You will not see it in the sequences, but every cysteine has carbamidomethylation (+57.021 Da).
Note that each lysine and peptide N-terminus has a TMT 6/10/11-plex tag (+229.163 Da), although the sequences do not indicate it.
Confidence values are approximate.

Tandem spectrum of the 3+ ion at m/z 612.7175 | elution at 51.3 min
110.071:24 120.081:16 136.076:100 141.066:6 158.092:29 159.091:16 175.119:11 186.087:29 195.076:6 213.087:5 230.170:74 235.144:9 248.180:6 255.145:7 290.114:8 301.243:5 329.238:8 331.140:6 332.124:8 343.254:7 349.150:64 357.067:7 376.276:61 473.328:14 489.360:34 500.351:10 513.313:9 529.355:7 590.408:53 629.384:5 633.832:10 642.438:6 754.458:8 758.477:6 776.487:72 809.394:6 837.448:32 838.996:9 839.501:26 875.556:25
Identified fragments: y1 376.276, y5 837.448, y9²⁺ 754.458, b1 329.238, b3 529.355, b4 642.438, b5²⁺ 500.351, a1 301.243, immonium F 120.081, intact tag 230.170
Interpretation: VSIIKPGCFK
Assignment confidence: almost certain
Mods: only the fixed ones; Calculated mass: 1835.1311 Da; Error: -0.3 ppm; Share of listed intensity explained: 27%; Cleavages seen: 5 of 9; Protein match: 11-beta-hydroxysteroid dehydrogenase type 2 (Hsd11b2, P51661); Location: 257-266; Protein's organism: Mus musculus; Measured neutral mass: 1835.131 Da; Order not fixed by the main ion series: S2-I3, P6-F9

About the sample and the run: The analysed material came from Mus musculus. Recorded for this sample: strain: C57BL/6N; sex: male and female mixed in TMT set. The sample was digested using trypsin. Mass spectrometer Orbitrap Exploris 240, fragmentation HCD.